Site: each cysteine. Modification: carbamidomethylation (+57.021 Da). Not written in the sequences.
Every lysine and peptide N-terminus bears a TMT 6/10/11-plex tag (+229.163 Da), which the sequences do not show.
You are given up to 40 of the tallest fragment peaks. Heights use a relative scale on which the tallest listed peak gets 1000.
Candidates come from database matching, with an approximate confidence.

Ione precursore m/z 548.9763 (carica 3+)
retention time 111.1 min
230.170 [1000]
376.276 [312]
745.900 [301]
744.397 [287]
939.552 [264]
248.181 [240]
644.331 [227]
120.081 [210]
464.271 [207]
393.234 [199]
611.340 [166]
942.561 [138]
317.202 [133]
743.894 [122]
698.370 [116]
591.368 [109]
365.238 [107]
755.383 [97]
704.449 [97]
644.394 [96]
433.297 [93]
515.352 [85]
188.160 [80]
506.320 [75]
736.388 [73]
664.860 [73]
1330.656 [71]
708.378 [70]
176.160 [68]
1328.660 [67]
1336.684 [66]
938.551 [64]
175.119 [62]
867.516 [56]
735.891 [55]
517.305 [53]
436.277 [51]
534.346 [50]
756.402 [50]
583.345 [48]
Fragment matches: 376.276 [y1 +K]; 664.860 [y9 2+]; 317.202 [b1 +S]; 464.271 [b2 +F]; 611.340 [b3 +F]; 698.370 [b4 +S]; 515.352 [y2-NH3]; 644.394 [y3-NH3]; 436.277 [a2]; 583.345 [a3]; 120.081 [immonium F]; 230.170 [tag ion]
Candidates, best first:
- SFFSGTQERK: 99%
Modifications: only the fixed ones; Chemical formula: C68[13C]8H119N17[15N]2O21; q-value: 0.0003; Protein match: Integrin alpha-1 (ITGA1, P56199); Position in protein: 735-744; Order taken from the database: G5-R9

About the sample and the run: Biological source: Homo sapiens. Recorded for this sample: material: lung tissue; clinical group: never-smoker lung adenocarcinoma without EGFR or ALK alteration; extract: tryptic peptides, high-pH reversed-phase fraction, global proteome; fraction: 19. Proteins were cut into peptides with trypsin. The measurements used Q Exactive as the mass spectrometer and HCD for fragmentation.